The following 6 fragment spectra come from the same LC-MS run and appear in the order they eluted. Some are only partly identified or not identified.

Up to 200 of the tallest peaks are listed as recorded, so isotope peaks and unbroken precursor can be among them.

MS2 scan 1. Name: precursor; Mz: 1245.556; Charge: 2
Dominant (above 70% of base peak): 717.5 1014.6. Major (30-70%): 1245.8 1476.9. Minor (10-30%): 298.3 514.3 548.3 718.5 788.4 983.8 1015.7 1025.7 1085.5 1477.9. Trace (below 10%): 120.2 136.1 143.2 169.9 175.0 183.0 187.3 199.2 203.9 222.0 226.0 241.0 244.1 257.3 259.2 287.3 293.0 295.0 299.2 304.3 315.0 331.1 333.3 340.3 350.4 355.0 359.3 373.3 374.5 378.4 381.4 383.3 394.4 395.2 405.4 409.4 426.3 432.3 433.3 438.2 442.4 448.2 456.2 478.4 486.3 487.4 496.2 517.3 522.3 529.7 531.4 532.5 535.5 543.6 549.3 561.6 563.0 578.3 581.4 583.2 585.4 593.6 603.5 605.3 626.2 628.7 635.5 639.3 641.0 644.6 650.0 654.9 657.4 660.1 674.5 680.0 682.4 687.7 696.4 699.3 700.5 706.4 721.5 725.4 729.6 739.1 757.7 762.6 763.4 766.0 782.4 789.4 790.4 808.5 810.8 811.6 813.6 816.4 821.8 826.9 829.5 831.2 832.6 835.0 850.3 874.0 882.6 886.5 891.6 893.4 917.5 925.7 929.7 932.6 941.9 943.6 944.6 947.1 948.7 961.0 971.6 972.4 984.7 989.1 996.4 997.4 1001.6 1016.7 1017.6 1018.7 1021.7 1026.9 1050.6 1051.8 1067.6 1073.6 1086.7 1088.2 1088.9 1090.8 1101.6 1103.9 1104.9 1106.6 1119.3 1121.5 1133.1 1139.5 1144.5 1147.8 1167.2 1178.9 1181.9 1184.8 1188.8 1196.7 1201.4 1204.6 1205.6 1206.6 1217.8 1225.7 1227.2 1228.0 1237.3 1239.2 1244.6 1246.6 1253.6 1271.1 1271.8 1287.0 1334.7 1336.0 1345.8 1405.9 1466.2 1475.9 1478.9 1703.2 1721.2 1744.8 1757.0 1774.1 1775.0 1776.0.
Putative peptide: unassigned

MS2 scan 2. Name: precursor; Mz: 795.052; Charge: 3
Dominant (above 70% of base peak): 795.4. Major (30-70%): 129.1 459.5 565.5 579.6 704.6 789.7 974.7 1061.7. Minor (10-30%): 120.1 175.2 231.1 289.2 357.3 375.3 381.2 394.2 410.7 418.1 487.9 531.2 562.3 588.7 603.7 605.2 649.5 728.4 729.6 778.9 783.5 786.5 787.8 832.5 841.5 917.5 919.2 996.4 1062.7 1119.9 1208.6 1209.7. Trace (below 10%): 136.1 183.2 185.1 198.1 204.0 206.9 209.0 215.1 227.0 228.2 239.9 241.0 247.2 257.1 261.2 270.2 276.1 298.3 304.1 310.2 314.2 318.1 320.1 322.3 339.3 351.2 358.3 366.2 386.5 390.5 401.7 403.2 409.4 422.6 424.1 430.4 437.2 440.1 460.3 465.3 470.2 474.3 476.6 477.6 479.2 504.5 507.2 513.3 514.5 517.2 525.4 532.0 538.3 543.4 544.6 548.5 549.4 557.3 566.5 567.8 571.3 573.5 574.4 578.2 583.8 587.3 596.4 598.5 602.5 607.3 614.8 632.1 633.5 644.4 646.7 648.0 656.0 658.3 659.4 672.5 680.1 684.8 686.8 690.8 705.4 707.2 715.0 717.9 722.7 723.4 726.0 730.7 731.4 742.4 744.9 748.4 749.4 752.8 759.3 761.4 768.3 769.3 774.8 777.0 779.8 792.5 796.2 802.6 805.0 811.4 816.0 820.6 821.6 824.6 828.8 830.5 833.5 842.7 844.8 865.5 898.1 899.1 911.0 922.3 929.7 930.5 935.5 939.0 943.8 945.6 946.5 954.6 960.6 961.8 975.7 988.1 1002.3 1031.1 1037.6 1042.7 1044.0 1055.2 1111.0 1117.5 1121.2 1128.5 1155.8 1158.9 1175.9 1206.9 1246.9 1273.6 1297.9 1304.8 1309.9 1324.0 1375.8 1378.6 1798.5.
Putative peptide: unassigned

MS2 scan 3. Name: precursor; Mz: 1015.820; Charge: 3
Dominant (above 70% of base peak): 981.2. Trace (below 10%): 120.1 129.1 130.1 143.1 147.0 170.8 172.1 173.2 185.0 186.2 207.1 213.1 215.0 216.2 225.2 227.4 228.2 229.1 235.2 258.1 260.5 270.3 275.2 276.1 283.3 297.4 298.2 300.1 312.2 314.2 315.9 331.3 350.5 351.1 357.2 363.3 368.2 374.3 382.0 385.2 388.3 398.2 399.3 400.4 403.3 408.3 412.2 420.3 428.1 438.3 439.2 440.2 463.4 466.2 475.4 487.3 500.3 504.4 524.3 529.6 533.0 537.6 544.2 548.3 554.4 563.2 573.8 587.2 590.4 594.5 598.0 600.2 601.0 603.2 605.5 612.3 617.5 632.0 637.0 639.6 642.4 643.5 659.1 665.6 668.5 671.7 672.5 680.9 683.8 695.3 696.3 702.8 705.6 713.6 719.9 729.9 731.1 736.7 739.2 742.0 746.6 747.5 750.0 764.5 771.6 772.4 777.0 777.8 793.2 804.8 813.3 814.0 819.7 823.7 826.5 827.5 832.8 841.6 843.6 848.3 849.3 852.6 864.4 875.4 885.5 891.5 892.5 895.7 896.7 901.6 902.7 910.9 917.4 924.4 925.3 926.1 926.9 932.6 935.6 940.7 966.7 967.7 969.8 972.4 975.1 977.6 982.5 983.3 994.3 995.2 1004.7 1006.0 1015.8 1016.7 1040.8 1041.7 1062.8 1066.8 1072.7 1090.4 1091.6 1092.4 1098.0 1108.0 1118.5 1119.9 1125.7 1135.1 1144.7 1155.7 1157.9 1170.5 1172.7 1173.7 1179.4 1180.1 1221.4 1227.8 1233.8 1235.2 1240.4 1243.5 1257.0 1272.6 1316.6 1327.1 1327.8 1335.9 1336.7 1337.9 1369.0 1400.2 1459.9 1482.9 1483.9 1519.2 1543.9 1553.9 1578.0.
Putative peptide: unidentified

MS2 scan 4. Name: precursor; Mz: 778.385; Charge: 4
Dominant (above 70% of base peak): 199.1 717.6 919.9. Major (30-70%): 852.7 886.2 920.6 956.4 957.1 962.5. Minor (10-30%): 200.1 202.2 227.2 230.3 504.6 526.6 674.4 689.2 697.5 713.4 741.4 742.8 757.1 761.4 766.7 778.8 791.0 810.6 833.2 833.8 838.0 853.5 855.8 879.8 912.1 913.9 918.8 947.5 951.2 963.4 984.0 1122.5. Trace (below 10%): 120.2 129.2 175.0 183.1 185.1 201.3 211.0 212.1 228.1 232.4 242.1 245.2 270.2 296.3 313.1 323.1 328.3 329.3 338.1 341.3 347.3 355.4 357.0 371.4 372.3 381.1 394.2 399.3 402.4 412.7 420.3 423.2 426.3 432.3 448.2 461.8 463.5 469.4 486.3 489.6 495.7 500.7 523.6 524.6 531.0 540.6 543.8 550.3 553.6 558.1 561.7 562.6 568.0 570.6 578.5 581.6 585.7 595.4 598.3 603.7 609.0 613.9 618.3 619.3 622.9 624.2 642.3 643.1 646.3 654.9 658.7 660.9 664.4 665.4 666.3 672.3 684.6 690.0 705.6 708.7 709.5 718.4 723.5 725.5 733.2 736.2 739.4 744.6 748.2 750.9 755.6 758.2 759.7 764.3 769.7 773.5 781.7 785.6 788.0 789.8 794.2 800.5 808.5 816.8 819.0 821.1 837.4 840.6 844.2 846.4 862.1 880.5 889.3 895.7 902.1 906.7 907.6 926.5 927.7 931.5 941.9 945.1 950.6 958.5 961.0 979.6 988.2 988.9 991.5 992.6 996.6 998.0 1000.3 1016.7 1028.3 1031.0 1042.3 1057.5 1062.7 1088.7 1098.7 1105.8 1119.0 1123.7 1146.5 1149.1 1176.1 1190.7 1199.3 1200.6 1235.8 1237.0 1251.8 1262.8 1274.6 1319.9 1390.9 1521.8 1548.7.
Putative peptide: LIQTTGTVALRDMSEQMLDSMDIEKER
Confidence in the match: 0.95
Annotation: 919.9 y24+++ | 199.1 a2 | 962.5 y25+++ | 886.2 y23+++ | 920.6 y7 | 227.2 b2 | 833.2 y21+++ | 697.5 b7-H2O | 766.7 y19+++ | 1122.5 y9 | 742.8 y18+++ | 855.8 y14++ | 674.4 y5 | 432.3 y3 | 355.4 b3 | 1123.7 y9 isotope

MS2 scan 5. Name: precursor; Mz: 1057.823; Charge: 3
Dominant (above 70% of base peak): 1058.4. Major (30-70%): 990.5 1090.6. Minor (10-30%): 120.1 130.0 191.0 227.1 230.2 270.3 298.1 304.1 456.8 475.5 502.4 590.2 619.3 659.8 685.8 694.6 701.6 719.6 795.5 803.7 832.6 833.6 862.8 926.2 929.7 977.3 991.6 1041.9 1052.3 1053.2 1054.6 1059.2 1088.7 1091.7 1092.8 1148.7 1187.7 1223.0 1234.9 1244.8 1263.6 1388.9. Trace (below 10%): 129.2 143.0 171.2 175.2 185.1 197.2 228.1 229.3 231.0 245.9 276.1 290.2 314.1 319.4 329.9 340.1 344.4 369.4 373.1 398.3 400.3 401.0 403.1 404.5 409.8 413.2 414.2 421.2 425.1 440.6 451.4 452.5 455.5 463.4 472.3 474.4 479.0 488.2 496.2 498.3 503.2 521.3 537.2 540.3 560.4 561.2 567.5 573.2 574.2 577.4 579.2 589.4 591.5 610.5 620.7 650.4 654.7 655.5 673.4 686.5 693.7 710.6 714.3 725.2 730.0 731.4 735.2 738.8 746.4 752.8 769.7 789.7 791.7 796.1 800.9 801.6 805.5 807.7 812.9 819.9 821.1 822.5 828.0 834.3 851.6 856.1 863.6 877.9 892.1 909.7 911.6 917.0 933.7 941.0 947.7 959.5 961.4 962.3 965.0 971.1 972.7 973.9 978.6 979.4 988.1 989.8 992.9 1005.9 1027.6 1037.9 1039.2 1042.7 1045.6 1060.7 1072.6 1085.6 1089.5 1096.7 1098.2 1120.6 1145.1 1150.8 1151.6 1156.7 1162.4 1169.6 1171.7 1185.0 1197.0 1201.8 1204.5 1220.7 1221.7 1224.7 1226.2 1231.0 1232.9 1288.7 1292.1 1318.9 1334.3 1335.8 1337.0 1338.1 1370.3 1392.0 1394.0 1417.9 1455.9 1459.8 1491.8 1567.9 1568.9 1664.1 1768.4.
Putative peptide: none found

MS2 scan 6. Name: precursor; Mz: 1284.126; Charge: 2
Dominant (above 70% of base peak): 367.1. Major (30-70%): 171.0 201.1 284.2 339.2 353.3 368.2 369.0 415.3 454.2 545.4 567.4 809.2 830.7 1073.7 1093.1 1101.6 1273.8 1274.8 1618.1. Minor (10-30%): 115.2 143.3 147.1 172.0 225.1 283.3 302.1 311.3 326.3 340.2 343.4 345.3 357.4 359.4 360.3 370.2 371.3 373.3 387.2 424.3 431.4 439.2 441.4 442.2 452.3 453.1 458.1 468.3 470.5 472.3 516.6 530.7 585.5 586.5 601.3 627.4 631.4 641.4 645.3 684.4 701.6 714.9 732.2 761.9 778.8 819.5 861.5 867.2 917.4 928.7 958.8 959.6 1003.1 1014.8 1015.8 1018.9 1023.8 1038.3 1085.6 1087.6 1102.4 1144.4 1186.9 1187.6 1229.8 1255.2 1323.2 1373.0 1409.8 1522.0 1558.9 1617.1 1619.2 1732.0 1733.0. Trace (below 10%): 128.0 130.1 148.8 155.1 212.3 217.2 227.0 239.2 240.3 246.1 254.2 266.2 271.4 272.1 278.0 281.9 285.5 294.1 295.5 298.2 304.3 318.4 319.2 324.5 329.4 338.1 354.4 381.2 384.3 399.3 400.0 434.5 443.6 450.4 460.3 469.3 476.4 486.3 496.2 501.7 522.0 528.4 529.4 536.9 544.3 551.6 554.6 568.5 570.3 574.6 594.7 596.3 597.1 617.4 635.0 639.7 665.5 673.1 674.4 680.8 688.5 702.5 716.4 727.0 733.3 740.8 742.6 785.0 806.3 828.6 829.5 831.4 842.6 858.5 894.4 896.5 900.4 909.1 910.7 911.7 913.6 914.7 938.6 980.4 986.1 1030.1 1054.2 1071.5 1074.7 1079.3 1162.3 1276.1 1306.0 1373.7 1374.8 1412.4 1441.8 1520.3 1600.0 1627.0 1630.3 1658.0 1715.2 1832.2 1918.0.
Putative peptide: unidentified

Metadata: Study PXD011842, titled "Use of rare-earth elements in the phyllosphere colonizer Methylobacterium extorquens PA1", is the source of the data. Sample: Methylorubrum extorquens PA1. Recorded for this sample: strain: PA1; material: bacterial cells. Protein cleavage by trypsin. Precursors were fragmented using HCD; instrument: Orbitrap Fusion. The fragment scans are low resolution (about ±0.5 m/z).